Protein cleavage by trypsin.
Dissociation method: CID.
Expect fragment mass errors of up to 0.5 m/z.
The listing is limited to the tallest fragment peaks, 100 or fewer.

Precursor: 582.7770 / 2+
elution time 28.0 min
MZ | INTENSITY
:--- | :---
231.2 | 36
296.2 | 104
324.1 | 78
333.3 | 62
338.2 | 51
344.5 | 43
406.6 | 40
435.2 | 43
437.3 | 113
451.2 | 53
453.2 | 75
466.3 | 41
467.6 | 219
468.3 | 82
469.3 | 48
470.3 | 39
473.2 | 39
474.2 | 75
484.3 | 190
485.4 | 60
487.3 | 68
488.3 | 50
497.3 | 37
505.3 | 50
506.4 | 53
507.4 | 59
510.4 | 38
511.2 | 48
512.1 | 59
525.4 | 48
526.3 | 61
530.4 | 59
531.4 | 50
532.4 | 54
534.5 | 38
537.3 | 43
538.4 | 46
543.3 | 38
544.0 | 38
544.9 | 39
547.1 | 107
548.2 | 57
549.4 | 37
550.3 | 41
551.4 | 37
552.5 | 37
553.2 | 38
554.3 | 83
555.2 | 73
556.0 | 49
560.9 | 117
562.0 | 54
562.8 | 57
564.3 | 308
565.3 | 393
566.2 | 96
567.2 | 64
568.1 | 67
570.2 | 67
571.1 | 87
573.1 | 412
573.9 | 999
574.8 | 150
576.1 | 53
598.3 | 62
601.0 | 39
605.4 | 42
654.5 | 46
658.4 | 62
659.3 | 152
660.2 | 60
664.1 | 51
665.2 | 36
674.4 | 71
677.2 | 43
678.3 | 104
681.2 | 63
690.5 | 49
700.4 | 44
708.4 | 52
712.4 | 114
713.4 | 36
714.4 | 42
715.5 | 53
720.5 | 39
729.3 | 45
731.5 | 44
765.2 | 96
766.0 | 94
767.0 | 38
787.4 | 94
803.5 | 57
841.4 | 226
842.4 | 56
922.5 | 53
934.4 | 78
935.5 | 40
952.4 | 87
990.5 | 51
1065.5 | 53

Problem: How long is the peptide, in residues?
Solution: Residues: 9.

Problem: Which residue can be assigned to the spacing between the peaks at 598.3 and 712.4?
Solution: gap=114.1; residue=asparagine (N); residue mass=114.0

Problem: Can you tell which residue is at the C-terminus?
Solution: Arginine, written R.

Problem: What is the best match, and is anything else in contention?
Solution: C[Carbamidomethyl]YENNPLVR
Chance of being right: 0.98

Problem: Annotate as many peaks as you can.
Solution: 573.9 -> prec-H2O++ | 841.4 -> y7 | 484.3 -> y4 | 712.4 -> y6 | 296.2 -> a2 | 324.1 -> b2 | 453.2 -> b3 | 681.2 -> b5 | 598.3 -> y5 | 485.4 -> y4 iso1 | 842.4 -> y7 iso1 | 990.5 -> b8 | 435.2 -> b3-H2O | 713.4 -> y6 iso1